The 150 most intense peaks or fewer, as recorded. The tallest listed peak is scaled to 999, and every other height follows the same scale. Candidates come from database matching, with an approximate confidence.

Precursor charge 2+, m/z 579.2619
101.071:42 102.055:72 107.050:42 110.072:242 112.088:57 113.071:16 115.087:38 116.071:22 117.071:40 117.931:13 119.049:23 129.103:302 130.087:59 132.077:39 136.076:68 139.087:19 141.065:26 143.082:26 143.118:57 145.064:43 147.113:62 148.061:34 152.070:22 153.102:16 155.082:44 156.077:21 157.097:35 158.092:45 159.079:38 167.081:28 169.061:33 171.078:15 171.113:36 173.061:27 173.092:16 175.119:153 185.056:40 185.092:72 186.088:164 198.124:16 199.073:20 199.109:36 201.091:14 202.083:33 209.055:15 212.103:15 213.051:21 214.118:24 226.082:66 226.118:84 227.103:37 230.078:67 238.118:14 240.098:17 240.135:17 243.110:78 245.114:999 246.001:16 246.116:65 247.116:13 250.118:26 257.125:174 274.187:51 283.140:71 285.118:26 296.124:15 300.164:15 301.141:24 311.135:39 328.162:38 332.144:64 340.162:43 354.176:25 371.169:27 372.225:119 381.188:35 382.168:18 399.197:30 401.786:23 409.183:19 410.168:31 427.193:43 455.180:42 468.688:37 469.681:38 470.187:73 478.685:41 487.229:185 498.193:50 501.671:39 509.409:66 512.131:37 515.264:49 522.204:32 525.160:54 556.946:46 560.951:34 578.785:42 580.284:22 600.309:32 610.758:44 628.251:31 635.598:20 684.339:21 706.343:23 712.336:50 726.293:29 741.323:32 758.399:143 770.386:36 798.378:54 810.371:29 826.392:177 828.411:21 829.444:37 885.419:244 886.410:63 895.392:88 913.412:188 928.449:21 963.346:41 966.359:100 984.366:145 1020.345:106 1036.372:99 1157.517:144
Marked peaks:
imm(E): 102.055
imm(R-NH3): 112.088
y1: 148.061
a2: 202.083
b2-NH3: 213.051
int(PGA): 226.118
y2-H2O: 227.103
b2: 230.078
int(GAN): 243.110
y2: 245.114
y2 M+1: 246.116
y3: 332.144
int(PGAN): 340.162
int(PGANS): 427.193
b4: 487.229
a7: 684.339
b7: 712.336
y8-NH3: 810.371
b8: 826.392
a9: 885.419
b9-H2O: 895.392
b9: 913.412
y9: 928.449
p: 1157.517
Candidate sequences:
  DNTRPGANSPE: confident
Theoretical neutral mass: 1156.5109 Da | Matched intensity: 37% | Bonds covered: 6 of 10 | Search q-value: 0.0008 | From protein: ATP-dependent RNA helicase DDX1 (DDX1, Q92499) | Location: 473-483 | Species: Homo sapiens | Order not fixed by the main ion series: D1-N2, T3-R4, P5-A7

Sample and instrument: The sample material stems from Homo sapiens. Sample details: strain: HCT116 RAD21-mAID-mClover OsTIR1; material: chromatin-bound protein immunoprecipitate. The peptides result from digestion with trypsin. The instrument was Q Exactive. Charge deconvolution was applied to those fragments whose charge was readable.